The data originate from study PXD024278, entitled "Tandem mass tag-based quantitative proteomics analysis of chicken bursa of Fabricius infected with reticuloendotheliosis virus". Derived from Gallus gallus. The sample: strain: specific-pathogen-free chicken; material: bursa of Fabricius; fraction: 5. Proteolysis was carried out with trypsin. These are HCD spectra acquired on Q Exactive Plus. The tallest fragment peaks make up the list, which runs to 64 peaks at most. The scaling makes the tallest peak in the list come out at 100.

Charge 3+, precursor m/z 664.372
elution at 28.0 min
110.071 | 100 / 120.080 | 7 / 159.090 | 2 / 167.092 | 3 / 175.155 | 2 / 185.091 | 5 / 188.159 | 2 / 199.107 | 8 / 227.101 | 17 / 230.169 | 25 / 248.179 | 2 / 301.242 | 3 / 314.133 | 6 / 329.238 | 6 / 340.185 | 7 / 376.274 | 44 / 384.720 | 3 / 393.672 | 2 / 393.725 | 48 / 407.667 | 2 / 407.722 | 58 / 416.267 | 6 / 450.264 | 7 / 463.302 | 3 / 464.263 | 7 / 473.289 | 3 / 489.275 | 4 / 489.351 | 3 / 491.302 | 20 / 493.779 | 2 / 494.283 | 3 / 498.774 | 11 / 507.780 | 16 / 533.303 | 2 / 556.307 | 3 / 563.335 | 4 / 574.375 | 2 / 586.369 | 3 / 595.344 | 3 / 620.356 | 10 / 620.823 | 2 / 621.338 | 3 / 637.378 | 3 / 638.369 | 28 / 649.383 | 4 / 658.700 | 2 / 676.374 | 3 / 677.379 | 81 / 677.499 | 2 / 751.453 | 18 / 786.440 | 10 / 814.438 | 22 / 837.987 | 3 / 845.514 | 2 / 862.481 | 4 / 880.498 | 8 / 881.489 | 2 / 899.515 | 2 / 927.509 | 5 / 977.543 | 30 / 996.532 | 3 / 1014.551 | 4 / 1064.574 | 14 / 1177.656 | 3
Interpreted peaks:
* 376.274 = y1
* 491.302 = y2
* 638.369 = y3
* 751.453 = y4
* 880.498 = y5
* 977.543 = y6
* 489.275 = y6 2+
* 1064.574 = y7
* 1177.656 = y8
* 329.238 = b1
* 416.267 = b2
* 563.335 = b3
* 620.356 = b4
* 677.379 = b5
* 814.438 = b6
* 407.722 = b6 2+
* 927.509 = b7
* 464.263 = b7 2+
* 1014.551 = b8
* 507.780 = b8 2+
* 556.307 = b9 2+
* 620.823 = b10 2+
* 473.289 = y2-H2O
* 621.338 = y3-NH3
* 862.481 = y5-H2O
* 996.532 = b8-H2O
* 498.774 = b8-H2O 2+
* 301.242 = a1
* 649.383 = a5
* 786.440 = a6
* 658.700 = precursor-NH3 3+
* 185.091 = SP internal
* 199.107 = PE-CO internal
* 227.101 = PE internal
* 314.133 = SPE internal
* 340.185 = PEL internal
* 110.071 = immonium H
* 120.080 = immonium F
* 230.169 = tag ion
Interpretation: [TMT6plex]-VSFGGHLSPELFDK[TMT6plex] - 0.99
Monoisotopic mass: 1990.0930 Da
Intensity explained: 84%
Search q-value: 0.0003
Protein match: Marker of proliferation Ki-67 (MKI67, A0A8V0XI12)
Position in protein: 653-666
Protein's organism: Gallus gallus
Observed mass: 1990.094 Da